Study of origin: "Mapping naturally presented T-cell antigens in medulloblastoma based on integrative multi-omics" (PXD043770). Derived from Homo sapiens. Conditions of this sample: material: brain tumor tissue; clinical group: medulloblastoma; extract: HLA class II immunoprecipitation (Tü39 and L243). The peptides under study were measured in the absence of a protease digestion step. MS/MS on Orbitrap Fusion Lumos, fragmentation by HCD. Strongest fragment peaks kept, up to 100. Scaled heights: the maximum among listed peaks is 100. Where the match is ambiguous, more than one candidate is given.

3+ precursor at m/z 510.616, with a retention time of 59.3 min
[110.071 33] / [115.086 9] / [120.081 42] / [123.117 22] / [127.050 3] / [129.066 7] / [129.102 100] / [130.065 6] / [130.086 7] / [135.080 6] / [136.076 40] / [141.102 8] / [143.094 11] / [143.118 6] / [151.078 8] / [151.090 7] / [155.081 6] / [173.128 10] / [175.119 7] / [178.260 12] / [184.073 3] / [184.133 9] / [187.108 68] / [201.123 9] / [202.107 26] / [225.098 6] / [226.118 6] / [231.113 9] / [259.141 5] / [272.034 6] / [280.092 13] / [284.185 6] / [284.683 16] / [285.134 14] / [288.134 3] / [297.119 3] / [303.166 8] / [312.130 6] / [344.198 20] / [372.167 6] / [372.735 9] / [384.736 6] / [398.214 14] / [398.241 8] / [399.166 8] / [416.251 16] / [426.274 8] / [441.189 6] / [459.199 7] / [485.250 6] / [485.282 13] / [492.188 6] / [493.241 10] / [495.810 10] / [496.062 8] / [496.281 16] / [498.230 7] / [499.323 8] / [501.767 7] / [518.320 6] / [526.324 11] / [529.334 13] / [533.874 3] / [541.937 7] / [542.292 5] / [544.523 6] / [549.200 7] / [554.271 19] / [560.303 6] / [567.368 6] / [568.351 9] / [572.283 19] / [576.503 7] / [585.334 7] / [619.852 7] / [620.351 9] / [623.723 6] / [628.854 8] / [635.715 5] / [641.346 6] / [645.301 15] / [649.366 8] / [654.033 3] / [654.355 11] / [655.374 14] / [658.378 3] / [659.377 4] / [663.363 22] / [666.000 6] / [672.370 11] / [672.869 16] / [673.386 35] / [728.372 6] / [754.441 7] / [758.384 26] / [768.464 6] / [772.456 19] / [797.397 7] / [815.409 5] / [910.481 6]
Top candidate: SSKLLSGVLFHSSPA (99%)
Mods: none
Theoretical neutral mass: 1528.8249 Da
Share of listed intensity explained: 36%
Order not fixed by the main ion series: S1-K3, S6-G7, P14-A15
Assignments:
* 187.108 = y2 +PA
* 498.230 = y5 +HSS
* 645.301 = y6 +F
* 758.384 = y7 +L
* 303.166 = b3 +SSK
* 416.251 = b4 +L
* 529.334 = b5 +L
* 673.386 = b7 +SG
* 772.456 = b8 +V
* 585.334 = b11++ +LFH
* 628.854 = b12++ +S
* 672.370 = b13++ +S
* 398.241 = b4-H2O
* 655.374 = b7-H2O
* 754.441 = b8-H2O
* 619.852 = b12-H2O++
* 663.363 = b13-H2O++
* 312.130 = HSS internal
* 372.167 = FHS internal
* 459.199 = FHSS internal
* 485.250 = LFHS internal
* 110.071 = imm(H)
* 120.081 = imm(F)
* 620.351 = b12-H2O++ iso1
* 672.869 = b13++ iso1